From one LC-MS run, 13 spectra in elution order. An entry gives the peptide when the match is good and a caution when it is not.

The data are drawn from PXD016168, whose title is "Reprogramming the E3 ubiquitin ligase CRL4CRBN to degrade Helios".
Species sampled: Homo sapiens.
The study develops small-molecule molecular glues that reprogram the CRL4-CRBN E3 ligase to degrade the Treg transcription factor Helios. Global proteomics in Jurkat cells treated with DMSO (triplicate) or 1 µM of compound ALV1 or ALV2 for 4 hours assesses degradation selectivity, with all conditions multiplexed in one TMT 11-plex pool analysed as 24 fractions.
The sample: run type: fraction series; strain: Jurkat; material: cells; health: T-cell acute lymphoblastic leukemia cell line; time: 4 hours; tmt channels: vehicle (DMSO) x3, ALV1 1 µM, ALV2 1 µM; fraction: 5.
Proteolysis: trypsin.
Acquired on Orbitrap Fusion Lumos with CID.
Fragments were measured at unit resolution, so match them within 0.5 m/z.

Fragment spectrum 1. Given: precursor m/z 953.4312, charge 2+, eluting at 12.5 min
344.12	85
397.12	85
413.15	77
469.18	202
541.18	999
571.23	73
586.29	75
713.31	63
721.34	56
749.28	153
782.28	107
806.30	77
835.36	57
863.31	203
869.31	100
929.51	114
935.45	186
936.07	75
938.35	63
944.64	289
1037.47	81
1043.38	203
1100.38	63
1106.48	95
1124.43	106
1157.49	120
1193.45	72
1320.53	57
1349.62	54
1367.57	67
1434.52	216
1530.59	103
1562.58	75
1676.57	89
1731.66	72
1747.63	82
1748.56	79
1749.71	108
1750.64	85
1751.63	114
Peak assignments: nothing assigned
Top candidate: unidentified

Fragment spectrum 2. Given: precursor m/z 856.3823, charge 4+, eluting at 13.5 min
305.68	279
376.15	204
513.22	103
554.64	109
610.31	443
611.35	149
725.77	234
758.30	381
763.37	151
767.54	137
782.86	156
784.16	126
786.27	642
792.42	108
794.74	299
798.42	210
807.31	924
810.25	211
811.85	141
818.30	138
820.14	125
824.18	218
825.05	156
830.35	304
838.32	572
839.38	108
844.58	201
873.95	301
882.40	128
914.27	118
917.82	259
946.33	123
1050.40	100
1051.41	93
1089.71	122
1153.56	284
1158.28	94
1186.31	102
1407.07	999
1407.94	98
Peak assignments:
ion	m/z
y(1)	376.15
y(2)	513.22
y(3)	610.31
y(3)++	305.68
y(14)++	794.74
y(15)++	830.35
y(26)++	1158.28
y(27)++	1186.31
b(6)	786.27
b(7)	914.27
b(9)++	554.64
b(15)++	725.77
b(17)++	782.86
b(18)++	818.30
b(20)++	882.40
b(21)++	917.82
b(22)++	946.33
b(28)++	1153.56
b(32)++	1407.07
a(6)	758.30
b(19)-H2O++ or b(19)-NH3++	838.32
y(3) isotope	611.35
Top candidate: (+229.16)-TDN(-17.03)AGDQHGGGGGGGGGAGAAGGGGGGENYDDPHK(+229.16) 35%; something unlisted 65%

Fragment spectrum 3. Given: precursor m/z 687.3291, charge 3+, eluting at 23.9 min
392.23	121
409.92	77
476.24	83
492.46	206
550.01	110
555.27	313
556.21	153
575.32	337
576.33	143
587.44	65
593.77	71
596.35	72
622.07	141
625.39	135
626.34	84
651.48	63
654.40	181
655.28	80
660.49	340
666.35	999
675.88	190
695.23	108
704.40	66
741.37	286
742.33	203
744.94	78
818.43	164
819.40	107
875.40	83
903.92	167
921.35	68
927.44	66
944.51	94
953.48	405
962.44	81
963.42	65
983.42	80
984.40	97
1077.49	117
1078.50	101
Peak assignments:
ion	m/z
y(3)	392.23
y(4)	555.27
y(5)	654.40
y(6)	741.37
y(9)	983.42
y(9)++	492.46
y(10)++	550.01
y(12)++	622.07
b(2)	476.24
b(3)	575.32
b(5)	818.43
b(6)	875.40
b(7)	962.44
b(8)	1077.49
b(10)++	596.35
b(11)++	660.49
b(15)++	903.92
b(10)-H2O++	587.44
b(11)-H2O++	651.48
y(4) isotope	556.21
b(3) isotope	576.33
y(5) isotope	655.28
b(5) isotope	819.40
b(8) isotope	1078.50
Top candidate: (+229.16)-M(+15.99)VVNEGSDGGQSVYHVH 99%
Elemental formula: C84[13C]4H135N24[15N]O30S; Mass error: +1.1 ppm; Organism: Homo sapiens

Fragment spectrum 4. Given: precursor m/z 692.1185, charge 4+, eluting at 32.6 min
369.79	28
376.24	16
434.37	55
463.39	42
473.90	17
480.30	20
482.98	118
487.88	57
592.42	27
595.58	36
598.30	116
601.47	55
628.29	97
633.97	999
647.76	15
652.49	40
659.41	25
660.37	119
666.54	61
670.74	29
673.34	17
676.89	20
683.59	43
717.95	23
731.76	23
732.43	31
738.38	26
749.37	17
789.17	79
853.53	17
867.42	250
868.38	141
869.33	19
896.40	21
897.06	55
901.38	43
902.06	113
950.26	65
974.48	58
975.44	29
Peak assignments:
ion	m/z
y(1)	376.24
y(5)	749.37
y(7)	974.48
y(8)++	666.54
y(10)++	789.17
y(13)++	950.26
y(13)+++	633.97
b(2)	480.30
b(4)	738.38
b(4)++	369.79
b(5)	867.42
b(5)++	434.37
b(6)++	482.98
b(9)++	652.49
b(10)++	717.95
b(11)++	896.40
b(11)+++	598.30
b(5) isotope	868.38
y(7) isotope	975.44
Top candidate: (+229.16)-LHEEEPPQNMK(+229.16)PQSGNDK(+229.16) 99%
Elemental formula: C110[13C]12H196N29[15N]3O38S; Mass error: +1.0 ppm; Organism: Homo sapiens

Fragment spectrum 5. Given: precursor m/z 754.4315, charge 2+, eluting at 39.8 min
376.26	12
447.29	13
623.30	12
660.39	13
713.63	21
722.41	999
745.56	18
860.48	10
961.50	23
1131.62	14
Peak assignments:
ion	m/z
y(1)	376.26
y(2)	447.29
y(4)	660.39
y(6)	860.48
y(7)	961.50
y(9)	1131.62
Top candidate: (+229.16)-M(+15.99)GITAENVAK(+229.16) 90%
Elemental formula: C59[13C]8H116N14[15N]2O20S; Mass error: +0.2 ppm; Organism: Homo sapiens

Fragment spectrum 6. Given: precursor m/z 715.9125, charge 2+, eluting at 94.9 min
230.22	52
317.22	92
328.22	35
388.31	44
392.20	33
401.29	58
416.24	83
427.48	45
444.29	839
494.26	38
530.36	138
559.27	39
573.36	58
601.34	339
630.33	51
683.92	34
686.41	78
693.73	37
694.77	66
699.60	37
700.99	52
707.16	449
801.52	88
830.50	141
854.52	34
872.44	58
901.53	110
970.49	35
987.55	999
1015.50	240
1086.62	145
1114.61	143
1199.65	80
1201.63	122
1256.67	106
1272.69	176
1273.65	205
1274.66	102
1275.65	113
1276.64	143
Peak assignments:
ion	m/z
y(4)	444.29
y(5)	559.27
y(6)	630.33
y(8)	830.50
y(9)	901.53
y(10)	1015.50
y(11)	1114.61
b(1)	317.22
b(2)	416.24
b(3)	530.36
b(4)	601.34
b(6)	801.52
b(7)	872.44
b(8)	987.55
b(9)	1086.62
b(10)	1199.65
b(11)	1256.67
y(3)-NH3	328.22
b(7)-H2O	854.52
b(8)-NH3	970.49
a(2)	388.31
a(4)	573.36
a(5)	686.41
p-H2O++	707.16
Top candidate: (+229.16)-SVNALSADVLGR 99%
Elemental formula: C58[13C]4H108N17[15N]O20; Mass error: +0.9 ppm; Organism: Homo sapiens

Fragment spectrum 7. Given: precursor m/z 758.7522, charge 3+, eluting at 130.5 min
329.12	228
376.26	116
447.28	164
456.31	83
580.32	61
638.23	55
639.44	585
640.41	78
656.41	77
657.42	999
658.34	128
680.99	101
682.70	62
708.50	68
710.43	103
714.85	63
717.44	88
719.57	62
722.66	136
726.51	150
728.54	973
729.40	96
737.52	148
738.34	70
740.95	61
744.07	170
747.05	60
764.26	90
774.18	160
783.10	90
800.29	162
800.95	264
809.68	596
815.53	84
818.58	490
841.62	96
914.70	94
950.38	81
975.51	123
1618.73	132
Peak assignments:
ion	m/z
y(1)	376.26
y(2)	447.28
y(4)	657.42
y(4)++	329.12
y(5)	728.54
y(6)	841.62
y(12)++	783.10
y(13)++	818.58
b(2)	456.31
b(4)	639.44
b(5)	710.43
b(9)++	580.32
b(11)++	717.44
b(13)++	809.68
b(15)++	914.70
b(16)++	950.38
b(11)-H2O++	708.50
b(13)-H2O++	800.29
b(12)++ or y(12)-H2O++	774.18
y(4) isotope	658.34
y(5) isotope	729.40
Top candidate: (+229.16)-IIS(-18.01)NASC(+57.02)TTNC(+57.02)LAPLAK(+229.16) 70%; (+229.16)-IISNASC(+57.02)TT(-18.01)NC(+57.02)LAPLAK(+229.16) 10%; (+229.16)-IISNASC(+57.02)T(-18.01)TNC(+57.02)LAPLAK(+229.16) 10%; something unlisted 10%
Organism: Homo sapiens

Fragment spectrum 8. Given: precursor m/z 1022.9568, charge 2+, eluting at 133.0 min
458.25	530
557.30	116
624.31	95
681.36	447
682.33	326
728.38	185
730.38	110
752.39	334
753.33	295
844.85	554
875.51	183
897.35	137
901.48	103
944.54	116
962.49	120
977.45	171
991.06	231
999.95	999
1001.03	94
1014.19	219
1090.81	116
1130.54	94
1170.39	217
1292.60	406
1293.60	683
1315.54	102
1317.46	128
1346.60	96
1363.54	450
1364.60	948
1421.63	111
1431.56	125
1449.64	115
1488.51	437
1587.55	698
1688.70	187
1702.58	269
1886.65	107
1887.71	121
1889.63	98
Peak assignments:
ion	m/z
y(4)	624.31
y(7)	897.35
y(9)	1170.39
y(10)	1317.46
y(11)	1431.56
y(12)	1488.51
y(13)	1587.55
y(14)	1702.58
b(2)	458.25
b(3)	557.30
b(5)	728.38
b(6)	875.51
b(7)	962.49
b(10)	1292.60
b(11)	1421.63
b(7)-H2O	944.54
b(8)-H2O	1130.54
p-H2O++	1014.19
Top candidate: (+229.16)-LDVGNFSWGSEC(+57.02)C(+57.02)T(+27.99)R 85%; something unlisted 15%
Elemental formula: C83[13C]4H130N23[15N]O29S2; Mass error: +0.4 ppm; Organism: Homo sapiens

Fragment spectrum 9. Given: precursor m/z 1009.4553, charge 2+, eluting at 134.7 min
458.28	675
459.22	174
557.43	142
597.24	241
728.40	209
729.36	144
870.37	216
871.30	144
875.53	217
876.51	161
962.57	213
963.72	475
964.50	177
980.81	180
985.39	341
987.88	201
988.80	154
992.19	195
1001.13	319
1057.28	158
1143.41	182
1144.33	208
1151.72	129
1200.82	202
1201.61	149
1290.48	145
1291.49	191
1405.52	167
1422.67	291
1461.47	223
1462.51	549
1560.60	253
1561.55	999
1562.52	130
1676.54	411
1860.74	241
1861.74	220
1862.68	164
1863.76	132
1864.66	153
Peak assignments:
ion	m/z
y(12)	1461.47
y(13)	1560.60
b(2)	458.28
b(3)	557.43
b(5)	729.36
b(6)	876.51
b(11)	1422.67
b(2) isotope	459.22
Top candidate: (+229.16)-LDVGN(+0.98)FSWGSEC(+57.02)C(+57.02)TR 30%; (+229.16)-LDVGNFSWGSEC(+57.02)C(+57.02)TR(+0.98) 10%; something unlisted 60%

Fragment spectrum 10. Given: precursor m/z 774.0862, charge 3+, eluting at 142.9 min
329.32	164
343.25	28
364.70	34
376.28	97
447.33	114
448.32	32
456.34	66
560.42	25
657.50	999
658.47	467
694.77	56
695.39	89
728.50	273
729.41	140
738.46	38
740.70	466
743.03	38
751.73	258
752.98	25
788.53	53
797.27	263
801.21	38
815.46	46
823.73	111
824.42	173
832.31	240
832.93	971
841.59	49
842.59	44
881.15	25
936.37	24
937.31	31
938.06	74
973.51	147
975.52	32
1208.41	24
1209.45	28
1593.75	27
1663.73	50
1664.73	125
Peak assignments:
ion	m/z
y(1)	376.28
y(2)	447.33
y(3)	560.42
y(4)	657.50
y(4)++	329.32
y(5)	728.50
y(5)++	364.70
y(6)	841.59
b(1)	343.25
b(2)	456.34
b(11)++	740.70
b(12)++	797.27
b(13)	1663.73
b(13)++	832.31
b(14)++	881.15
b(5)-H2O	738.46
a(6)	815.46
a(7)	975.52
y(2) isotope	448.32
y(4) isotope	658.47
y(5) isotope	729.41
Top candidate: (+229.16)-IIS(+27.99)NASC(+57.02)TTNC(+57.02)LAPLAK(+229.16) 55%; (+229.16)-IISNASC(+57.02)TT(+27.99)NC(+57.02)LAPLAK(+229.16) 15%; (+229.16)-IISNASC(+57.02)T(+27.99)TNC(+57.02)LAPLAK(+229.16) 15%
Organism: Homo sapiens

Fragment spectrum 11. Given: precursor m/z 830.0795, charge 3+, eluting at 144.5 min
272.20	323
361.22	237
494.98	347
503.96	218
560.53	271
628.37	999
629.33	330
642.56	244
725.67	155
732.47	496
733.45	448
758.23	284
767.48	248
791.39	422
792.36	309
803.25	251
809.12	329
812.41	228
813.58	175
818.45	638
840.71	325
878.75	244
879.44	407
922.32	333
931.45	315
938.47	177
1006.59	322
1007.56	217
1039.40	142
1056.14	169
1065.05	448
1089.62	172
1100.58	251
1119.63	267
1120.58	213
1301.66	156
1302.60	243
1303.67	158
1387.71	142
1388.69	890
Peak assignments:
ion	m/z
y(3)	361.22
y(6)	628.37
y(7)	791.39
y(8)	938.47
y(9)	1039.40
b(7)	1006.59
b(7)++	503.96
b(8)	1119.63
b(8)++	560.53
b(12)++	725.67
b(14)-H2O++	840.71
y(6) isotope	629.33
b(7) isotope	1007.56
b(8) isotope	1120.58
Top candidate: (+229.16)-DLYANTVLS(+27.99)GGTTM(+15.99)YPGIADR 20%; (+229.16)-DLYANTVLSGGT(+27.99)TM(+15.99)YPGIADR 15%; something unlisted 65%

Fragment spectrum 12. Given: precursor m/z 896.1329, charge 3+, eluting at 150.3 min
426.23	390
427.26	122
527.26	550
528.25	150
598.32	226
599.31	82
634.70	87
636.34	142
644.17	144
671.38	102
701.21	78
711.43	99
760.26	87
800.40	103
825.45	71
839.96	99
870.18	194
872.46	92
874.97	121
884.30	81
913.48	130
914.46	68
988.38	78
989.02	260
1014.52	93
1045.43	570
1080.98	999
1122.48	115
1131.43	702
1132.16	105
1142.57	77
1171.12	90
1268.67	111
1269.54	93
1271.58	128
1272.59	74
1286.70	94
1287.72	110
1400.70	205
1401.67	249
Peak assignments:
ion	m/z
y(4)	426.23
y(5)	527.26
y(6)	598.32
y(7)	711.43
y(12)	1286.70
y(12)++	644.17
b(4)	671.38
b(5)	800.40
b(6)	913.48
b(7)	1014.52
b(8)	1142.57
b(9)	1271.58
b(9)++	636.34
b(10)	1400.70
b(15)++	988.38
b(16)++	1045.43
b(17)++	1080.98
b(18)++	1131.43
y(12)-H2O	1268.67
y(4) isotope	427.26
y(5) isotope	528.25
y(6) isotope	599.31
b(6) isotope	914.46
y(12)-H2O isotope	1269.54
b(9) isotope	1272.59
Top candidate: (+229.16)-Q(+0.98)QAIELTQEEPYSDIIATPGPR 75%; (+229.16)-QQ(+0.98)AIELTQEEPYSDIIATPGPR 25%
Organism: Homo sapiens

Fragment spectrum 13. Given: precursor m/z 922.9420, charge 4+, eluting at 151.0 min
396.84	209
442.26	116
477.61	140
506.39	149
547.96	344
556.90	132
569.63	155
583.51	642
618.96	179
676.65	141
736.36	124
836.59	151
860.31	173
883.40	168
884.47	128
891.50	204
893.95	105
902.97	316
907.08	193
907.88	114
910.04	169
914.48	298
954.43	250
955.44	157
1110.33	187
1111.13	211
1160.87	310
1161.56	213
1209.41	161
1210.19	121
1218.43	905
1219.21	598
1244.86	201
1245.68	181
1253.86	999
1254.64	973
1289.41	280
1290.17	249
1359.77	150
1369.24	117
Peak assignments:
ion	m/z
y(20)++	1110.33
y(21)++	1160.87
y(22)++	1218.43
y(23)++	1253.86
b(2)	506.39
b(5)	883.40
b(6)	954.43
y(10)++ or b(8)++	556.90
y(24)++ or b(22)++	1289.41
b(6) isotope	955.44
Top candidate: (+229.16)-IYC(+57.02)C(+57.02)GAGTAADTDM(+15.99)TTQLISSNLELHSLSTGR 90%
Elemental formula: C149[13C]4H251N42[15N]O56S3; Mass error: +0.2 ppm; Organism: Homo sapiens